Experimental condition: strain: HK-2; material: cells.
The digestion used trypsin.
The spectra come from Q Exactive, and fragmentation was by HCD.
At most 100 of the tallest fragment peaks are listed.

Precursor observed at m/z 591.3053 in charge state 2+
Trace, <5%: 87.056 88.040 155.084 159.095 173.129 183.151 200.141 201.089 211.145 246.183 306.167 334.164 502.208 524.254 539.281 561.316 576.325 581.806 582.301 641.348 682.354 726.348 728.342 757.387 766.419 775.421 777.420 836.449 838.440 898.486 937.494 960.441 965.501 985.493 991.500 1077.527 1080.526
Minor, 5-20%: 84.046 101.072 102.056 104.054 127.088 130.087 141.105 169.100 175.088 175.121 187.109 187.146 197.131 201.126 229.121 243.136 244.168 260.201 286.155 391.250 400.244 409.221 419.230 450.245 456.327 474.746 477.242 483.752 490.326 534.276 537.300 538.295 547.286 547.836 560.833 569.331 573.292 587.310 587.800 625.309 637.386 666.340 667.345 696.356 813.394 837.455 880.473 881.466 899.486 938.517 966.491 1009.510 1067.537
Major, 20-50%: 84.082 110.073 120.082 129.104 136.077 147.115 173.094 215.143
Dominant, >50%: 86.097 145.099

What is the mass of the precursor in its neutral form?
The neutral mass is 1180.596 Da, from (m/z − 1.00728) × 2.

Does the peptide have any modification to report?
No reportable modification.

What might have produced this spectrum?
- TAENEFVMLK - 99%

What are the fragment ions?
84.046 -> Imm-E-H2O | 84.082 -> Imm-K-NH3 | 86.097 -> Imm-L/I | 87.056 -> Imm-N | 102.056 -> Imm-E | 104.054 -> Imm-M | 120.082 -> Imm-F | 129.104 -> y1-H2O | 130.087 -> y1-NH3 | 145.099 -> a2 | 147.115 -> y1 | 155.084 -> b2-H2O | 173.094 -> b2 | 260.201 -> y2 | 391.250 -> y3 | 582.301 -> precursor-H2O²⁺ | 637.386 -> y5 | 766.419 -> y6 | 880.473 -> y7 | 991.500 -> y8-H2O | 1009.510 -> y8